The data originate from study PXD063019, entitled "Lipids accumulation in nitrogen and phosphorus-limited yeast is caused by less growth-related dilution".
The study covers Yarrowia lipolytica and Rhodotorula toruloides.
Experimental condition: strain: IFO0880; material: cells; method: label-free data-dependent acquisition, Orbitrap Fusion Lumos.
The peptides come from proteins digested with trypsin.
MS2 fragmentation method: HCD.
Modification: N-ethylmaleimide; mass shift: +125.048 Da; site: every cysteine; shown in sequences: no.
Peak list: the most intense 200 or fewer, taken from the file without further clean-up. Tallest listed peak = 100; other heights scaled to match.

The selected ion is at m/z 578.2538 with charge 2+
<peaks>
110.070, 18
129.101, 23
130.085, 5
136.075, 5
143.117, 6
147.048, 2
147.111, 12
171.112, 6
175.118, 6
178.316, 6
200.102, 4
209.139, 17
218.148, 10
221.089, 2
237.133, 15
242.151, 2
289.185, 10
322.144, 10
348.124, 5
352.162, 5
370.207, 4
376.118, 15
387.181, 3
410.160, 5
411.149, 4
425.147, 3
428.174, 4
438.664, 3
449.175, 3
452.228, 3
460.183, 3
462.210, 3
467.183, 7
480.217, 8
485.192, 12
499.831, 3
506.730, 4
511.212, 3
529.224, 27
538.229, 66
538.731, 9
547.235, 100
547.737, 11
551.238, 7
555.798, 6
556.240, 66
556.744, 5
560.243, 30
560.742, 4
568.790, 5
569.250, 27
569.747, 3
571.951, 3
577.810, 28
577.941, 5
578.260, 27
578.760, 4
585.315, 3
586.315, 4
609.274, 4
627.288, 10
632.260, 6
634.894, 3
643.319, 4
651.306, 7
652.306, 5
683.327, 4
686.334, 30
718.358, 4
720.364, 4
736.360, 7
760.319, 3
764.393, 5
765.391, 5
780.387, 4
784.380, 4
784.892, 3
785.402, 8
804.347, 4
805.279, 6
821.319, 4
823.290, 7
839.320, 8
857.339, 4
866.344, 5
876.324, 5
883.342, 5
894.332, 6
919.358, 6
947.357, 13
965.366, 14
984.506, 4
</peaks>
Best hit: HVDGAFTDAAK, carrying an aluminium ion in place of three protons (+23.958 Da) at an undetermined site
Certainty: 90%
Fragment annotation: y1+ 147.111, y2+ 218.148, y3+ 289.185, y4+ 428.174, y5+ 529.224, y8+ 804.347, y9+ 919.358, y9++ 460.183, b2+ 237.133, b3+ 352.162, b5+ 480.217, b6+ 627.288, y1-H2O+ 129.101, y1-NH3+ 130.085, y4-H2O+ 410.160, y4-NH3+ 411.149, y5-H2O+ 511.212, b5-H2O+ 462.210, b6-H2O+ 609.274, a2+ 209.139, precursor-H2O++ 569.250, immonium H 110.070, precursor-H2O++ M+1 569.747